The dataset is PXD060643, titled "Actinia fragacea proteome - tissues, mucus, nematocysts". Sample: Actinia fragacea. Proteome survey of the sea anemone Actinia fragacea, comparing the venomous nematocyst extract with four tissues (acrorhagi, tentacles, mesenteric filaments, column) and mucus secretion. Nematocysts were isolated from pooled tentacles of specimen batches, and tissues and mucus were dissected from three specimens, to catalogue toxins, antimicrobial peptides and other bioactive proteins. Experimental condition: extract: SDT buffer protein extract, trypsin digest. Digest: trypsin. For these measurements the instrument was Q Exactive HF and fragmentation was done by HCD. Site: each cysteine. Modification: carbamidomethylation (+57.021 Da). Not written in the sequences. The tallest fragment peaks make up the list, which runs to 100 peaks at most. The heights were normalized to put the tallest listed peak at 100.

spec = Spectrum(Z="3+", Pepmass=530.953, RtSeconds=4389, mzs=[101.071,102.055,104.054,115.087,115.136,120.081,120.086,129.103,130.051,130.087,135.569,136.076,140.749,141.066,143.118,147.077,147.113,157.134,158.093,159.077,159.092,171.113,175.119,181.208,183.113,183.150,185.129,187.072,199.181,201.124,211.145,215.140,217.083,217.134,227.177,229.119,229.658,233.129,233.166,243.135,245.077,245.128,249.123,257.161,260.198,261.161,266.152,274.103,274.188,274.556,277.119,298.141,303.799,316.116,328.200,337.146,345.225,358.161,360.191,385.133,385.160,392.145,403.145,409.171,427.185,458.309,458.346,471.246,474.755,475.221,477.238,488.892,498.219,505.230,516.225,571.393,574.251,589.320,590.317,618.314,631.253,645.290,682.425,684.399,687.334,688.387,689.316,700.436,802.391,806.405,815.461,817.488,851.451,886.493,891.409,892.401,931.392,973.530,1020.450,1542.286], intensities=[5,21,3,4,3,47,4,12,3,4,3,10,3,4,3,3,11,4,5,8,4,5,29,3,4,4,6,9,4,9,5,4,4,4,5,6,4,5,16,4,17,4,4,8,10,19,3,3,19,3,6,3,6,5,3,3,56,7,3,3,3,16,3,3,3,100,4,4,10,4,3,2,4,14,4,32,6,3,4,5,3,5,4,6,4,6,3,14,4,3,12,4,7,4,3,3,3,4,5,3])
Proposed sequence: IFEDLSADEILAVR [confident]
Mods: none | Chemical formula: C71H115N17O24 | Calculated monoisotopic mass: 1589.8301 Da | Share of listed intensity explained: 72% | Cleavages seen: 11 of 13 | Neutral mass: 1589.837 Da | Residues whose order the peaks leave open: I1-F2, E3-D4
Matched peaks: 102.055 -> immonium E; 120.081 -> immonium F; 141.066 -> internal SA-H2O; 143.118 -> internal AV-CO; 157.134 -> internal LA-CO; 158.093 -> y1-NH3; 159.077 -> internal SA; 171.113 -> internal AV; 175.119 -> y1; 183.113 -> internal LS-H2O; 185.129 -> internal LA; 187.072 -> internal AD; 199.181 -> internal IL-CO; 201.124 -> internal LS; 215.140 -> internal EI-CO; 217.083 -> internal ED-CO; 227.177 -> internal IL; 229.119 -> internal DL; 229.658 -> y4^2; 233.166 -> a2; 243.135 -> internal EI; 245.077 -> internal ED; 249.123 -> internal FE-CO; 257.161 -> y2-NH3; 261.161 -> b2; 274.103 -> internal SAD; 274.188 -> y2; 277.119 -> internal FE; 316.116 -> internal ADE; 328.200 -> y3-NH3; 345.225 -> y3; 358.161 -> internal EDL; 392.145 -> internal FED; 403.145 -> internal SADE; 458.309 -> y4; 471.246 -> internal DEIL; 477.238 -> a4; 505.230 -> b4; 571.393 -> y5; 590.317 -> a5; 618.314 -> b5; 682.425 -> y6-H2O; 687.334 -> b6-H2O; 700.436 -> y6; 815.461 -> y7; 886.493 -> y8; 891.409 -> b8; 973.530 -> y9; 1020.450 -> b9